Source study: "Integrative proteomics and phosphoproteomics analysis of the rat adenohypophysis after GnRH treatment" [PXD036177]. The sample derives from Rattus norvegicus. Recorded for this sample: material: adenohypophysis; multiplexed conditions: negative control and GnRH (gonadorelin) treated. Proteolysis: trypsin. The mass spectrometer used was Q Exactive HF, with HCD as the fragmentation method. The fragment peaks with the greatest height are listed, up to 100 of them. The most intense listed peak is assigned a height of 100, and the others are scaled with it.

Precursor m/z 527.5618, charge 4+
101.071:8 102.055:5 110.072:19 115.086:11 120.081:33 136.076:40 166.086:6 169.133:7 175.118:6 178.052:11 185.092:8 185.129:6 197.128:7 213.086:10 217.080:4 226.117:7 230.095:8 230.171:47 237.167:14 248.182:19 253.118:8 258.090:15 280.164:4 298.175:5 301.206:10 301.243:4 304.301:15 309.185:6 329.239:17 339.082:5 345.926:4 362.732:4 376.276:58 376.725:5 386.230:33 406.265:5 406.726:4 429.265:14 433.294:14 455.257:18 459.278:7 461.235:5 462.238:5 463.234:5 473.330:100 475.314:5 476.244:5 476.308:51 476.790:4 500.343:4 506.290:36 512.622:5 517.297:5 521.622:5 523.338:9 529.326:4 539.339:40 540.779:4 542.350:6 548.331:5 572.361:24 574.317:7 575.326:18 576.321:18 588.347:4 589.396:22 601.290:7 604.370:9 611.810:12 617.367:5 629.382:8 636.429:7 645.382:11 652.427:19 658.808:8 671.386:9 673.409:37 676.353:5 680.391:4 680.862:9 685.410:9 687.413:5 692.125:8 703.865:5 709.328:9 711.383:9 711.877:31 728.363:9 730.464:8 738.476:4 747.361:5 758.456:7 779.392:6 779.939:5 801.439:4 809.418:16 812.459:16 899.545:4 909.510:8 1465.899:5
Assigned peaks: imm Q 101.071, cleaved tag 230.171, y2^2 237.167, internal ISP-18 280.164, internal ISP 298.175, b1 301.206, y1 376.276, b2 429.265, y2 473.330, y8-18^2 539.339, y8^2 548.331, y3 588.347, y4 685.410, b6 812.459, y6 899.545
Top candidate: [TMT6plex]-AQPSAQISPVLTPDPK[TMT6plex]
P(correct): 99%
Modifications: a TMT 6/10/11-plex tag on the N-terminus and a TMT 6/10/11-plex tag on K16
Formula: C89[13C]8H161N21[15N]2O28
Monoisotopic mass: 2106.2090 Da
Backbone bonds with an ion: 9 of 15
Taxon: Rattus norvegicus